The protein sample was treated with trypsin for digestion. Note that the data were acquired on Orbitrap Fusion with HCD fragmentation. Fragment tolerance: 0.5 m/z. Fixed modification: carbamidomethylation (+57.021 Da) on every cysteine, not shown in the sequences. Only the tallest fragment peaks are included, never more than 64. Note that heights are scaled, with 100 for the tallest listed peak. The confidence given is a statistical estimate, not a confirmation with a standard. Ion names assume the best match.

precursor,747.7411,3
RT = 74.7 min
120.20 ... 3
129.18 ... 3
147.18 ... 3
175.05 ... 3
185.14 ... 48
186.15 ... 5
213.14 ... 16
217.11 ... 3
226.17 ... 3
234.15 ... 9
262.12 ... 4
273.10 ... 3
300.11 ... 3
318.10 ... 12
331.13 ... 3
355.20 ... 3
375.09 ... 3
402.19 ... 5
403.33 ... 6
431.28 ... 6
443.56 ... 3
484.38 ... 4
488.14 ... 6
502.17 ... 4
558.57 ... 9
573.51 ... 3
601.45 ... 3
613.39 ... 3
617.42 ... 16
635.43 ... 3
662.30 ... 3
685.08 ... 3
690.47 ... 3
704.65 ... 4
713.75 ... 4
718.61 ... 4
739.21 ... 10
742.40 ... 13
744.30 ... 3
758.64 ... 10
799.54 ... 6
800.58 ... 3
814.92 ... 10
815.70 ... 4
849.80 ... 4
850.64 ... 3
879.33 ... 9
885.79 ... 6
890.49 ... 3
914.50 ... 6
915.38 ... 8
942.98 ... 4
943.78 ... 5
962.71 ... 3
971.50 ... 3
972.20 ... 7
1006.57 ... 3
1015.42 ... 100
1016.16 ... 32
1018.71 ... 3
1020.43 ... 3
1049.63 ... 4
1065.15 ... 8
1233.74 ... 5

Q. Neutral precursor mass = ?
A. The m/z less the proton mass (1.00728), all multiplied by 3, is 2240.201 Da.

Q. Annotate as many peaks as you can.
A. y1 = 147.18 | y3 = 331.13 | y4 = 402.19 | y6 = 662.30 | y8 = 890.49 | y9 = 1018.71 | y10 2+ = 558.57 | y13 2+ = 758.64 | y14 2+ = 814.92 | y15 2+ = 879.33 | y16 2+ = 914.50 | y17 2+ = 942.98 | y18 2+ = 971.50 | y19 2+ = 1015.42 | b2 = 213.14 | b3 = 300.11 | b7 = 613.39 | y1-H2O = 129.18 | a2 = 185.14 | immonium F = 120.20

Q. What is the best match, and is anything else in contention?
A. LVSGGAQLRPFPQEVMEAALK
How sure: 0.99
Alternatives: none

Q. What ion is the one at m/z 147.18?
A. It is y1 at m/z 147.18: the last residue (K), charge 1+.

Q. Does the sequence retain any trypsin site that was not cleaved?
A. No, none.